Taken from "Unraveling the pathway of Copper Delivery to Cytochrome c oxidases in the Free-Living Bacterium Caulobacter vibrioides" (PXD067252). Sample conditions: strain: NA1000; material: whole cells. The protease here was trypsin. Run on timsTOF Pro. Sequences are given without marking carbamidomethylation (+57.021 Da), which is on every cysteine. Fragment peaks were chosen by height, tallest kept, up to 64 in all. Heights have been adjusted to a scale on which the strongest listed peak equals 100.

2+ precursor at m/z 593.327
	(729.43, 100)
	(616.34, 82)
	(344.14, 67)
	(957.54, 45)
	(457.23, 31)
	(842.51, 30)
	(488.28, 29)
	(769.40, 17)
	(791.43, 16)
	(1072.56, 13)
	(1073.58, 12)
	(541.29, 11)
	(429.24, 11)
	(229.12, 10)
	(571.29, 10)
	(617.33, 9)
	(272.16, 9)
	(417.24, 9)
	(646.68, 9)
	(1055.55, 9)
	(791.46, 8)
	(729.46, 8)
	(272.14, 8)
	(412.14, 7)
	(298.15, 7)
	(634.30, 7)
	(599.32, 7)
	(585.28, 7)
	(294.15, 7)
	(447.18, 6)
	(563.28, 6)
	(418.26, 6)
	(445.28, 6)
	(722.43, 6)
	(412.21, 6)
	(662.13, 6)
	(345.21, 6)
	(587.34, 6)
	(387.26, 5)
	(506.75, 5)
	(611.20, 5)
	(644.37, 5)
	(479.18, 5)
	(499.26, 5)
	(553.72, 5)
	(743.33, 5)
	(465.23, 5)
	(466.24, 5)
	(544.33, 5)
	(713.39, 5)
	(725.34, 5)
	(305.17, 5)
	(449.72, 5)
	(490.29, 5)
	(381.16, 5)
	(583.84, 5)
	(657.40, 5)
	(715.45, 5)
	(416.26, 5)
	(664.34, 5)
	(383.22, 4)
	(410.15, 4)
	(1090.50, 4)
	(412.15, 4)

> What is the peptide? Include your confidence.
#1 LDDILQAIER (99%)

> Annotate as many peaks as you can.
229.12 -> b2, 344.14 -> b3, 417.24 -> y3, 429.24 -> a4, 457.23 -> b4, 488.28 -> y4, 599.32 -> y5-NH3, 616.34 -> y5, 729.43 -> y6, 769.40 -> b7, 842.51 -> y7, 957.54 -> y8, 1055.55 -> y9-NH3, 1072.56 -> y9